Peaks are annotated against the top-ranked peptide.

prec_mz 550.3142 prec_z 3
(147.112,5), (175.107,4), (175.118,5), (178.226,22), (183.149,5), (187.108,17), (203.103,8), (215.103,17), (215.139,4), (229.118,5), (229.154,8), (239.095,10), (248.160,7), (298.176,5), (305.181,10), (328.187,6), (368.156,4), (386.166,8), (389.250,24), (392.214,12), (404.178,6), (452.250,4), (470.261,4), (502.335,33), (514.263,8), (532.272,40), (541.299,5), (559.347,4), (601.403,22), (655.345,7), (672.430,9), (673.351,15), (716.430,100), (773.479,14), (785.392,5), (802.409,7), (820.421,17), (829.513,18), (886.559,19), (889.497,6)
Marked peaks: 175.107 is a2, 175.118 is y1, 187.108 is int. DV-28, 203.103 is b2, 215.103 is int. DV, 215.139 is int. TI, 229.118 is int. ID, 298.176 is b3-18, 328.187 is int. IDV, 389.250 is y3, 470.261 is b5-18, 502.335 is y4, 541.299 is b6-18, 601.403 is y5, 655.345 is b7-18, 673.351 is b7, 716.430 is y6, 802.409 is b8-18, 820.421 is b8, 829.513 is y7
Shortlist:
1. TTITAANFIDVIITR	0.99
PTMs: none | Calculated mass: 1647.9196 Da | Error: +0.7 ppm | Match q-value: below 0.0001 | Organism: Mus musculus | Neutral mass: 1647.921 Da

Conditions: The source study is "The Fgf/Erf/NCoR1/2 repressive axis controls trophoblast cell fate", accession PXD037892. Species of origin: Mus musculus. Conditions of this sample: strain: TSGFP trophoblast stem cell line; material: trophoblast stem cells; genotype: Tbl1x-3xFlag overexpression; treatment: PD0325901; dose: 3 µM; extract: anti-FLAG co-immunoprecipitation of nuclear extract, on-bead digest; method: Orbitrap Fusion Lumos. Peptides were produced with trypsin as the protease. Precursor fragmentation: HCD.